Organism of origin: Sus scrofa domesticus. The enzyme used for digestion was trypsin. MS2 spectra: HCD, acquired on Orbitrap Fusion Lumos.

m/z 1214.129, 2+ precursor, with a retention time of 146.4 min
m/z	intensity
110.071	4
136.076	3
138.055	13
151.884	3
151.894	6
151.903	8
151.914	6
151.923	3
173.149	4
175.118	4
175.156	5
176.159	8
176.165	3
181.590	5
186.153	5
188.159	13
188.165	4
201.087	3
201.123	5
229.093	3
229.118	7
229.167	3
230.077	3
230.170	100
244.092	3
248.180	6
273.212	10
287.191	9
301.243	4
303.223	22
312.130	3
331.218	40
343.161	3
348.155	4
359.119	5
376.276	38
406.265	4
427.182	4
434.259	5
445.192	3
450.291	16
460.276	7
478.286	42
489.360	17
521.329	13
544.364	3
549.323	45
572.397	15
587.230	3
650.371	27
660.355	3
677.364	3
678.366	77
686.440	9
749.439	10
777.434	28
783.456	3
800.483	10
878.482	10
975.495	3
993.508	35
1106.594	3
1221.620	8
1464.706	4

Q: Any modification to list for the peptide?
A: The answer is yes: a TMT 6/10/11-plex tag on the N-terminus, oxidation on M15 and a TMT 6/10/11-plex tag on K17.

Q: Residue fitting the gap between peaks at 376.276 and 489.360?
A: Between the peaks lies a gap of 113.084, matching leucine or isoleucine (L/I), for which the residue mass is 113.084.

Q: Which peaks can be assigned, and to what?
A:
y1 +K(+229.16)	376.276
y2 +L	489.360
y15++	975.495
b1 +(+229.16)-T	331.218
b2 +F	478.286
b3 +A	549.323
b4 +E	678.366
b5 +V	777.434
b6 +T	878.482
b7 +D	993.508
b8 +L	1106.594
b9 +D	1221.620
b11 +NE	1464.706
y3-CH4SO	572.397
y4-CH4SO	686.440
y5-CH4SO	800.483
b2-H2O	460.276
b4-H2O	660.355
a1	303.223
a2	450.291
a3	521.329
a4	650.371
a5	749.439
internal AE	201.087
internal VT	201.123
internal NN	229.093
internal EV	229.118
internal DN	230.077
internal NE	244.092
internal LDN	343.161
internal FAE	348.155
internal DNE	359.119
internal EVTD	445.192
tag ion	230.170

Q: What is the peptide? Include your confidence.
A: (+229.16)-TFAEVTDLDNEVNNM(+15.99)LK(+229.16)
Reliability: 0.99
Also possible: none in contention